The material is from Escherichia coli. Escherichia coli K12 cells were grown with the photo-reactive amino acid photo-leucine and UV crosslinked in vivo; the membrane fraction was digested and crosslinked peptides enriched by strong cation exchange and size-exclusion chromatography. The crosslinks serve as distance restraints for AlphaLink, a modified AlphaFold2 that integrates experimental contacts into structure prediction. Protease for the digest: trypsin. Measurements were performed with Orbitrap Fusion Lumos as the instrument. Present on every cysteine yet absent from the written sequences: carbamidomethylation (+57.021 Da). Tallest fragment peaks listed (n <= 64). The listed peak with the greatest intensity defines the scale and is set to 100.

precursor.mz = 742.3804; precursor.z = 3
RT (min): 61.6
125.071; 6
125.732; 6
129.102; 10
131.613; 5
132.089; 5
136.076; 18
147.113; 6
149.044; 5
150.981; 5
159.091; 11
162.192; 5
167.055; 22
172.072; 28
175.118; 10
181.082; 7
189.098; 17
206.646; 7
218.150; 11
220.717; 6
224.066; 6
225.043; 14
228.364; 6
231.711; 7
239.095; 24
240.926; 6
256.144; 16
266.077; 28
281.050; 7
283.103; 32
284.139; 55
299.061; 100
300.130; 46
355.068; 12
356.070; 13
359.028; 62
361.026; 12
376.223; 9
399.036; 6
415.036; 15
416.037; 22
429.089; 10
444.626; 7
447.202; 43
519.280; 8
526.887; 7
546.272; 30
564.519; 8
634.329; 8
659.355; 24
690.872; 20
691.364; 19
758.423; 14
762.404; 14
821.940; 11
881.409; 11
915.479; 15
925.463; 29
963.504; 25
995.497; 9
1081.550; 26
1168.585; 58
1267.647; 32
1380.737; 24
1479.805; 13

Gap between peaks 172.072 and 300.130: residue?
Measured gap 128.058 versus residue mass 128.059: a match to glutamine (Q).

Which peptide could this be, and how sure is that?
NGQPWYVLVSGVYASKEEAK [very high]

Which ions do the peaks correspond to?
- 129.102: y1-H2O
- 136.076: Y immonium
- 147.113: y1
- 159.091: W immonium
- 172.072: b2
- 218.150: y2
- 283.103: b3-NH3
- 300.130: b3
- 376.223: int(YVL)
- 447.202: int(PWY)
- 546.272: int(PWYV)
- 634.329: y12^2+
- 659.355: int(PWYVL)
- 690.872: y13^2+
- 691.364: y6
- 758.423: int(PWYVLV)
- 762.404: y7
- 821.940: y15^2+
- 925.463: y8
- 963.504: y17^2+
- 995.497: b18-H2O^2+
- 1081.550: y10
- 1168.585: y11
- 1267.647: y12
- 1380.737: y13
- 1479.805: y14

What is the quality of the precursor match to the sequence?
Theory gives m/z 742.3794; the error is then +1.3 ppm.